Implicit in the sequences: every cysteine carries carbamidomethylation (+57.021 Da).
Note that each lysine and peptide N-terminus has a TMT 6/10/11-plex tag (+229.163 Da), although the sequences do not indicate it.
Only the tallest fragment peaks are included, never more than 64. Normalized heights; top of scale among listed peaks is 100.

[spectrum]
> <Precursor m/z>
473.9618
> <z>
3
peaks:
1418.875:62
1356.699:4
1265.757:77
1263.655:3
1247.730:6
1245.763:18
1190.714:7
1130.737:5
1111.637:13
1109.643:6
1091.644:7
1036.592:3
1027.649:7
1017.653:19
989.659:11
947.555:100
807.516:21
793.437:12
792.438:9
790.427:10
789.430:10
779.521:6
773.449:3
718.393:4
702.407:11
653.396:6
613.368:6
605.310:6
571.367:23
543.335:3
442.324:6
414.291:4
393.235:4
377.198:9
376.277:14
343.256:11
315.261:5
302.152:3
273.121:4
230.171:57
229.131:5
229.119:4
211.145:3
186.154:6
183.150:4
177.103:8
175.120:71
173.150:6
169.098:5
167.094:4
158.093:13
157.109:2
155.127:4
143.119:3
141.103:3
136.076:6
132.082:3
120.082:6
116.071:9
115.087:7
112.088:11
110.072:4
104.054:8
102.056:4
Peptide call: YGKPIIDR (0.98)
Error: -1.1 ppm
Explained intensity: 33%
Cleavages seen: 5 of 7
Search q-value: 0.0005
Order taken from the database: G2-K3, P4-I5
Fragment matches: R-NH3 immonium at 112.088 | Y immonium at 136.076 | y1-H2O at 157.109 | y1-NH3 at 158.093 | y1 at 175.120 | whole tag at 230.171 | y2-NH3 at 273.121 | b1 at 393.235 | y5 at 613.368 | a3 at 779.521 | b3 at 807.516 | a5 at 989.659 | b5 at 1017.653 | y7 at 1027.649 | b6 at 1130.737 | b7 at 1245.763

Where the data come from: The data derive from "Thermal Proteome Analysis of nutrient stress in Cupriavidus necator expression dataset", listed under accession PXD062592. The biological material was derived from Cupriavidus necator H16. The sample: strain: H16; material: cells. The digest was prepared with trypsin. These spectra were measured on Q Exactive. The software merged each recognised isotope cluster into one peak at charge 1.